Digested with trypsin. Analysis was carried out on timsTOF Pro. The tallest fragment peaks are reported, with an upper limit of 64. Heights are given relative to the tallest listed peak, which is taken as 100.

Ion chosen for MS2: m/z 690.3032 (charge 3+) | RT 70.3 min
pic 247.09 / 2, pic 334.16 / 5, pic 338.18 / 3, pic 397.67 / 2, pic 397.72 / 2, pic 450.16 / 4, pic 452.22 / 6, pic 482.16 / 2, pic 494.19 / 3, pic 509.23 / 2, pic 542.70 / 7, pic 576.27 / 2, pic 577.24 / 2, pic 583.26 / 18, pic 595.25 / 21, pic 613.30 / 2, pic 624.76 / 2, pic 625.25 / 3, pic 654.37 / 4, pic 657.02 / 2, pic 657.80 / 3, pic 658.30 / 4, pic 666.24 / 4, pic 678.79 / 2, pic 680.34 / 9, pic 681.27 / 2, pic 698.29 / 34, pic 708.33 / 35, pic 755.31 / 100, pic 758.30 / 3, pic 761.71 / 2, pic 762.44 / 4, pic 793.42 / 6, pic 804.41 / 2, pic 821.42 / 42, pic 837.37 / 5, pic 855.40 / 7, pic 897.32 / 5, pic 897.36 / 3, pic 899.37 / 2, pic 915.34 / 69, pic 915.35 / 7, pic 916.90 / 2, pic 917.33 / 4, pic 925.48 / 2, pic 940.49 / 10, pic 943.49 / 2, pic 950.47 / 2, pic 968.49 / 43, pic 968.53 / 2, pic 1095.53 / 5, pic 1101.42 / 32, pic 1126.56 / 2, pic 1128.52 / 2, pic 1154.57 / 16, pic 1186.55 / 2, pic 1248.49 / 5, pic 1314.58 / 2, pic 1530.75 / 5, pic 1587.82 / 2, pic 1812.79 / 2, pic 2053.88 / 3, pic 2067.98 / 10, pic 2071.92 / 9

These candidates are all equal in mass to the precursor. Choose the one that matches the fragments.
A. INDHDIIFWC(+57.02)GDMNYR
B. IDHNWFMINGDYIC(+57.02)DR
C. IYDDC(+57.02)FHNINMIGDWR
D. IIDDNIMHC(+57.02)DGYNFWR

Best fit: A
Matches among the b and y ions: 16 for A, 0 for B, 0 for C and 0 for D.

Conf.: very high, 99%
Fragment ions:
internal-FW	334.16
y2	338.18
y3	452.22
internal-NDHD	482.16
y8-NH3++	542.70
b5-H2O	577.24
y4	583.26
b5	595.25
y9++	624.76
b10++	657.80
b10++ isotope	658.30
a6	680.34
y5-NH3	681.27
y5	698.29
b6	708.33
y6	755.31
a7	793.42
b7	821.42
y7-H2O	897.32
y7	915.34
a8	940.49
b8-H2O	950.47
b8	968.49
y8	1101.42
a9	1126.56
b9	1154.57
y9	1248.49
b10	1314.58